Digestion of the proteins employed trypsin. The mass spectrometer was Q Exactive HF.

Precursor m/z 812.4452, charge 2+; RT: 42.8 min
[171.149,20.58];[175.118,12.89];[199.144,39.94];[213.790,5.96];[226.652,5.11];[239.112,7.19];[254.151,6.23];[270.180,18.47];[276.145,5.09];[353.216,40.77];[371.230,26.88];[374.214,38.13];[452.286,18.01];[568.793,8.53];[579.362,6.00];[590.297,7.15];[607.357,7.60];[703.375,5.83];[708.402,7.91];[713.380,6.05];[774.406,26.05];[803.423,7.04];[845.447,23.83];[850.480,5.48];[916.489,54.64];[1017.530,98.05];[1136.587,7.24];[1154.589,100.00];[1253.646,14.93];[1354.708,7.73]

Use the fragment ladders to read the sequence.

A neutral mass of 1622.876 Da follows from the precursor at m/z 812.4452 with charge 2+.

The y series is read from the C-terminus and starts from water plus a proton (19.018):
y1 175.118: +156.100 = R
y3 374.214: +199.096 = a gap, perhaps A + Q
y5 590.297: +216.083 = a gap, perhaps D + T, or E + S
y6 703.375: +113.078 = L/I
y7 774.406: +71.031 = A
y8 845.447: +71.041 = A
y9 916.489: +71.042 = A
y10 1017.530: +101.041 = T
y11 1154.589: +137.059 = H
y12 1253.646: +99.057 = V
y13 1354.708: +101.062 = T
Between the last y ion and the whole peptide (MH+): 269.18 = a gap, perhaps L/I + R

b series, N-terminal residue first, counted from a proton (1.007):
b2 199.144: +198.137 = tentatively V + V
b3 270.180: +71.036 = A
b4 371.230: +101.050 = T
b6 607.357: +236.127 = a gap, perhaps H + V
b7 708.402: +101.045 = T
b9 850.480: +142.078 = tentatively A + A

That gives <198.137>ATVHTAAAL<216.083><199.096>R; these steps do not settle the rest. Each L may be isoleucine.

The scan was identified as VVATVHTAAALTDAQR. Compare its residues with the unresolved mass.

The gap of 198.137 is VV, calculated 198.137.
The gap of 216.083 is TD, calculated 216.075.
The gap of 199.096 is AQ, calculated 199.096.
Its calculated mass is 1622.874 Da, and the precursor gives 1622.876.

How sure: 0.99
Annotation: [(175.118, "y1"), (374.214, "y3"), (590.297, "y5"), (703.375, "y6"), (774.406, "y7"), (845.447, "y8"), (916.489, "y9"), (1017.530, "y10"), (1154.589, "y11"), (1253.646, "y12"), (1354.708, "y13"), (713.380, "y14++"), (199.144, "b2"), (270.180, "b3"), (371.230, "b4"), (607.357, "b6"), (708.402, "b7"), (850.480, "b9"), (1136.587, "y11-H2O"), (568.793, "y11-H2O++"), (353.216, "b4-H2O"), (452.286, "b5-H2O"), (171.149, "a2"), (579.362, "a6"), (239.112, "int(HT)")]